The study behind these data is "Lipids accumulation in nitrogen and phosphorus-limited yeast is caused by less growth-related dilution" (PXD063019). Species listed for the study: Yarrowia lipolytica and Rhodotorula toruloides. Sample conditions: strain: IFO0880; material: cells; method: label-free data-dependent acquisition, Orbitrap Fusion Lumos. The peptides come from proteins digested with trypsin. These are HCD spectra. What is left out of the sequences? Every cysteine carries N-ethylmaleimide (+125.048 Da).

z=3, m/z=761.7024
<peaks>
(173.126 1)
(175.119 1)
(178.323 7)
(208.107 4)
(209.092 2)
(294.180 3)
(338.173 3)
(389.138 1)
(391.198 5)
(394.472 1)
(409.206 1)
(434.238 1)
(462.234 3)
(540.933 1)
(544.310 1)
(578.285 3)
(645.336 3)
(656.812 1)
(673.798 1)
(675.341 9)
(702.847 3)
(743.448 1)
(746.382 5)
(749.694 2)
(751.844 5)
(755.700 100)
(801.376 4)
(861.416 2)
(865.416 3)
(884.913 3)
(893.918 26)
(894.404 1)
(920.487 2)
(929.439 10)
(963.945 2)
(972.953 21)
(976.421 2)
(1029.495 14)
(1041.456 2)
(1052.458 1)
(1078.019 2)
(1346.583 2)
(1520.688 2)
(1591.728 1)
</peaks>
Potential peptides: {"QPISAGQVRPASDDDAPSGTGTR": "very high"}
Modifications: none
Chemical formula: C92H151N31O37
Calculated mass: 2282.0887 Da
Error: -1.5 ppm
Matched intensity: 88%
Bonds covered: 16 of 22
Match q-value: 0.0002
Source protein: BY PROTMAP: gi|472585778|gb|EMS23329.1| zinc finger, C2H3-type domain containing protein [Rhodosporidium toruloides NP11] gi|647400534|emb|CDR46093.1| RHTO0S12e00254g1_1 [Rhodosporidium toruloides] (FGENESH: predicted gene_14.262, A0A0K3CUD5)
Taxon: Rhodotorula toruloides
Matched peaks:
y1 175.119
b2-H2O 208.107
b2-NH3 209.092
y7++ 338.173
b4-NH3 409.206
y4 434.238
b11-H2O++ 544.310
y6 578.285
b13-H2O++ 645.336
y14++ 673.798
y7 675.341
b14-H2O++ 702.847
y8 746.382
y15++ 751.844
precursor-H2O+++ 755.700
y16++ 801.376
y9 861.416
y17++ 865.416
y18-H2O++ 884.913
y18++ 893.918
b9-NH3 920.487
y19++ 929.439
y20-H2O++ 963.945
y20++ 972.953
y10 976.421
y21++ 1029.495
y22++ 1078.019
y14 1346.583
b15-NH3 1520.688
b16-NH3 1591.728